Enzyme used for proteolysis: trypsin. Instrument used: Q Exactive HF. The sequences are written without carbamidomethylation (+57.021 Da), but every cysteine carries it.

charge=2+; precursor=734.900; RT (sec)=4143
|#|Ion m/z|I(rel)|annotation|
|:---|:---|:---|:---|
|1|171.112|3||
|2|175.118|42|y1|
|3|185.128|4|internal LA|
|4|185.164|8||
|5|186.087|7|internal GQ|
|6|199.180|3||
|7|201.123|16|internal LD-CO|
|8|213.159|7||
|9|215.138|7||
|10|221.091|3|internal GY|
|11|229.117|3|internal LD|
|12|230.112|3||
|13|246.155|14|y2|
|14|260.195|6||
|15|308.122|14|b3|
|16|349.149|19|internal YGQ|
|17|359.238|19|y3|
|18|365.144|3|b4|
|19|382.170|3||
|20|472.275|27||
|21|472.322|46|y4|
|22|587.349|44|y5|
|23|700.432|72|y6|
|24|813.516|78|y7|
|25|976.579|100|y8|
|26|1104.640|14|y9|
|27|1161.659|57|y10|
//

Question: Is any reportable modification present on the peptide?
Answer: None.

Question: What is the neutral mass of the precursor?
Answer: 1467.785 Da, which is the difference m/z − 1.00728 multiplied by 2.

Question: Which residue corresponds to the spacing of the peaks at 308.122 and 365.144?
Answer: Spacing 57.022 -> glycine (G), residue mass 57.021.

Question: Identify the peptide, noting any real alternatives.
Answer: SGYGQYLLDILAR [strong, 90%]

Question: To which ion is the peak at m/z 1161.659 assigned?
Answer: You are looking at y10 at m/z 1161.659, which corresponds to the last 10 residues (GQYLLDILAR), charge 1+.